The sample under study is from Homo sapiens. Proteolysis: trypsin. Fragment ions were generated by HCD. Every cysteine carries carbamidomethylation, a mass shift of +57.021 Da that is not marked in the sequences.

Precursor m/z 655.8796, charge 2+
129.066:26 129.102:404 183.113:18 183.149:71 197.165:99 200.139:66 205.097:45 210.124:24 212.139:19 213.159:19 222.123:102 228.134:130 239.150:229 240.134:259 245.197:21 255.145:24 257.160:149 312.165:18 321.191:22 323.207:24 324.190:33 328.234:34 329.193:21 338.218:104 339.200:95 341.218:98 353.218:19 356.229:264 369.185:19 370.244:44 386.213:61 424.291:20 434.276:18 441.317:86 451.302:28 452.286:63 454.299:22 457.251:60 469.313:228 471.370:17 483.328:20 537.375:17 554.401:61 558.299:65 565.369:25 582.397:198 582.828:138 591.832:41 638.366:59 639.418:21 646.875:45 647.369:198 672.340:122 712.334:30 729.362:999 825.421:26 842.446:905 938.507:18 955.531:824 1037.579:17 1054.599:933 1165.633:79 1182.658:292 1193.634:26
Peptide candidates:
  KQVILGNTAGGPR (confidence 99%)
Calculated monoisotopic mass: 1309.7466 Da | Precursor error: -1.5 ppm | Intensity explained: 86% | Cleavages seen: 10 of 12 | From protein: Calpain-13 (CAPN13, Q6MZZ7) | Protein's organism: Homo sapiens | Measured neutral mass: 1309.745 Da | Order not shown by the fragments: G11-R13
Labelled peaks: internal AG = 129.066, internal QV-CO = 200.139, internal VI = 213.159, internal QV = 228.134, b2-H2O = 239.150, b2-NH3 = 240.134, y2-NH3 = 255.145, b2 = 257.160, y3-NH3 = 312.165, a3 = 328.234, y3 = 329.193, b3-H2O = 338.218, b3-NH3 = 339.200, internal QVI = 341.218, b3 = 356.229, y4-NH3 = 369.185, y4 = 386.213, a4 = 441.317, b4-H2O = 451.302, b4-NH3 = 452.286, internal QVIL = 454.299, y5 = 457.251, b4 = 469.313, a5 = 554.401, y6 = 558.299, b5-NH3 = 565.369, b5 = 582.397, y12-H2O(2+) = 582.828, y12(2+) = 591.832, b6 = 639.418, parent-H2O(2+) = 646.875, parent-NH3(2+) = 647.369, y7 = 672.340, y8-NH3 = 712.334, y8 = 729.362, y9-NH3 = 825.421, y9 = 842.446, y10-NH3 = 938.507, y10 = 955.531, y11-NH3 = 1037.579, y11 = 1054.599, y12-NH3 = 1165.633, y12 = 1182.658